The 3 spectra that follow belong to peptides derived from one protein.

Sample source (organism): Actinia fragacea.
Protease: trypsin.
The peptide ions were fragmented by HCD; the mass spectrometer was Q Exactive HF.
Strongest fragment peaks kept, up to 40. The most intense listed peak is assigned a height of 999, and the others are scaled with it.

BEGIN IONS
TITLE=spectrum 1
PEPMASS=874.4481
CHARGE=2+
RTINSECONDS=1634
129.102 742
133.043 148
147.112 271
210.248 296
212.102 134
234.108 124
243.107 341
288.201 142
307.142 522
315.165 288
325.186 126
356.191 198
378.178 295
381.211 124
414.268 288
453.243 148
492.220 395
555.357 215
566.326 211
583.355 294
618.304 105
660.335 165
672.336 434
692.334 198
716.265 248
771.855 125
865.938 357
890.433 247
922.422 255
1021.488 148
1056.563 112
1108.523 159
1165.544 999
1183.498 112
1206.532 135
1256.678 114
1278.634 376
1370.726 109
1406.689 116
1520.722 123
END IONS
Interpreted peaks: 147.112: y1+, 307.142: y2+, 378.178: y3+, 492.220: y4+, 692.334: y6+, 922.422: y8+, 1021.488: y9+, 1108.523: y10+, 1165.544: y11+, 1278.634: y12+, 1406.689: y13+, 1520.722: y14+, 583.355: b5+, 1056.563: b10+, 1256.678: b12+, 1370.726: b13+, 129.102: y1-H2O+, 325.186: b3-NH3+, 453.243: b4-NH3+, 566.326: b5-NH3+, 555.357: a5+, 865.938: precursor-NH3++, 243.107: int NQ, 315.165: int SIN, 356.191: int NQI, 133.043: imm C(cam)
Suggested sequence: KVNQIGSVTESINAC(+57.02)K, 99%

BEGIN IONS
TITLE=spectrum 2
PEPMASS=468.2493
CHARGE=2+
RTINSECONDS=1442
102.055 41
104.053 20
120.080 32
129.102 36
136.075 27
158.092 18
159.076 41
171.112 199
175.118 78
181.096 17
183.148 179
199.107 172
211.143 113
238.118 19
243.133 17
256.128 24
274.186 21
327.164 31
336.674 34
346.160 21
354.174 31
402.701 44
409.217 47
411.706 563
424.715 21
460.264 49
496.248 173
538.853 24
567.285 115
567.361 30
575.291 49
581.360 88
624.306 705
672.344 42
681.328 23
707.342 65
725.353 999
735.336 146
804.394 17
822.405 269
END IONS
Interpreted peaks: 175.118: y1+, 409.217: y3+, 496.248: y4+, 567.285: y5+, 624.306: y6+, 725.353: y7+, 822.405: y8+, 411.706: y8++, 211.143: b2+, 158.092: y1-NH3+, 707.342: y7-H2O+, 354.174: y7-H2O++, 804.394: y8-H2O+, 402.701: y8-H2O++, 183.148: a2+, 159.076: int TG, 171.112: int PT-CO, 181.096: int PT-H2O, 199.107: int PT, 238.118: int PTG-H2O, 256.128: int PTG, 327.164: int PTGA, 120.080: imm F
Suggested sequence: LPTGASSFR, 99%

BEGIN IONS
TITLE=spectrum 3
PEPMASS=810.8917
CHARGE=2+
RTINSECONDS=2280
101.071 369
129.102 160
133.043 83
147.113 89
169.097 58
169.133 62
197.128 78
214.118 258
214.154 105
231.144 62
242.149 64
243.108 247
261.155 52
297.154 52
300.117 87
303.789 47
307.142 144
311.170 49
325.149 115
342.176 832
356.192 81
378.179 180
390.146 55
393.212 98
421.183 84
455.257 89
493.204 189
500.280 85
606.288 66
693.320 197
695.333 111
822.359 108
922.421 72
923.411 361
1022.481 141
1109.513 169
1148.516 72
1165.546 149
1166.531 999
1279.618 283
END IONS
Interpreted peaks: 147.113: y1+, 307.142: y2+, 378.179: y3+, 493.204: y4+, 606.288: y5+, 693.320: y6+, 822.359: y7+, 923.411: y8+, 1022.481: y9+, 1109.513: y10+, 1166.531: y11+, 1279.618: y12+, 214.118: b2+, 342.176: b3+, 455.257: b4+, 129.102: y1-H2O+, 1148.516: y11-H2O+, 695.333: y13-H2O++, 325.149: b3-NH3+, 214.154: int QI-CO, 242.149: int QI, 243.108: int NQ, 356.192: int NQI, 101.071: imm Q, 133.043: imm C(cam)
Suggested sequence: VNQIGSVTESIN(+0.98)AC(+57.02)K, 90%

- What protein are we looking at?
  Enolase (LOC116297526, A0A6P8I1G4, Actinia tenebrosa).

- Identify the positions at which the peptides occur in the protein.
  LPTGASSFR (217-225), KVNQIGSVTESINACK (390-405), VNQIGSVTESINACK (391-405).

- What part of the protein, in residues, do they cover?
  That is 25 of 480 residues, so 5%.